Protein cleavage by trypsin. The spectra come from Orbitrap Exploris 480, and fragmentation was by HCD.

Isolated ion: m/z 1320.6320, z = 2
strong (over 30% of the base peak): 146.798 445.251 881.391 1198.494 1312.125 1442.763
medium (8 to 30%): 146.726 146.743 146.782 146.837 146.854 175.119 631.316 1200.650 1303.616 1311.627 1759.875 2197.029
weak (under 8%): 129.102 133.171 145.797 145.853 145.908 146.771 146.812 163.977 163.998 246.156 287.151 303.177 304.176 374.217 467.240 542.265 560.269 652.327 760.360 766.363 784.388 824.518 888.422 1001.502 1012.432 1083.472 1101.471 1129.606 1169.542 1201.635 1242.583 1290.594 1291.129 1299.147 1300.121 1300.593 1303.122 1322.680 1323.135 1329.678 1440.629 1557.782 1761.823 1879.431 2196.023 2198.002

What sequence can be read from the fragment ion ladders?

Precursor m/z 1320.6320 at 2+ works out to 2639.249 Da neutral mass.

The y ladder begins at 19.018 (water plus a proton) and is read from the C-terminus:
y1 175.119: +156.101 = R
y2 246.156: +71.037 = A
y3 303.177: +57.021 = G
y4 374.217: +71.040 = A
y5 445.251: +71.034 = A
y? 631.316: +186.065 = tentatively W, or A + D, or E + G, order unknown
y? 760.360: +129.044 = E
y? 888.422: +128.062 = Q
y? 1001.502: +113.080 = L/I
y? 1129.606: +128.104 = K
y? 1200.650: +71.044 = A
y? 1329.678: +129.028 = E
y? 1442.763: +113.085 = L/I
y? 1557.782: +115.019 = D
y? 1759.875: +202.093 = tentatively A + M, or C + V, or T + T, order unknown
From: last y ion; to: whole peptide (MH+); difference: 880.38 = residues not identified by this step

b ladder from the N-terminus, baseline proton = 1.007:
b2 304.176: +303.169 = tentatively F + R, order unknown
b3 467.240: +163.064 = Y
b5 652.327: +185.087 = tentatively A + N, or G + Q, order unknown
b6 766.363: +114.036 = N
b7 881.391: +115.028 = D
b8 1012.432: +131.041 = M
b9 1083.472: +71.040 = A
b10 1198.494: +115.022 = D
b12 1440.629: +242.135 = tentatively E + L/I, or K + N, order unknown
b? 2196.023: +755.394 = residues not identified by this step

These singly charged ions give only part of the sequence: [gap 303.169]Y[gap 185.087]NDMADLEAKLQE[gap 186.065]AAGAR. L = Leu or Ile.

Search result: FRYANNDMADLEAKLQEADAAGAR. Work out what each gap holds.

FR accounts for the 303.169 gap (calc. 303.170).
AN accounts for the 185.087 gap (calc. 185.080).
AD accounts for the 186.065 gap (calc. 186.064).
The peptide's calculated mass is 2639.240 Da.

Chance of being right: 99%
Annotated peaks: 175.119: y1 | 246.156: y2 | 303.177: y3 | 374.217: y4 | 445.251: y5 | 631.316: y7 | 760.360: y8 | 888.422: y9 | 1001.502: y10 | 1129.606: y11 | 1200.650: y12 | 1329.678: y13 | 1442.763: y14 | 1557.782: y15 | 1759.875: y17 | 304.176: b2 | 467.240: b3 | 652.327: b5 | 766.363: b6 | 881.391: b7 | 1012.432: b8 | 1083.472: b9 | 1198.494: b10 | 1440.629: b12 | 2196.023: b19 | 1169.542: b21++ | 542.265: y6-H2O | 287.151: b2-NH3 | 1311.627: precursor-H2O++ | 1312.125: precursor-NH3++ | 2197.029: b19 isotope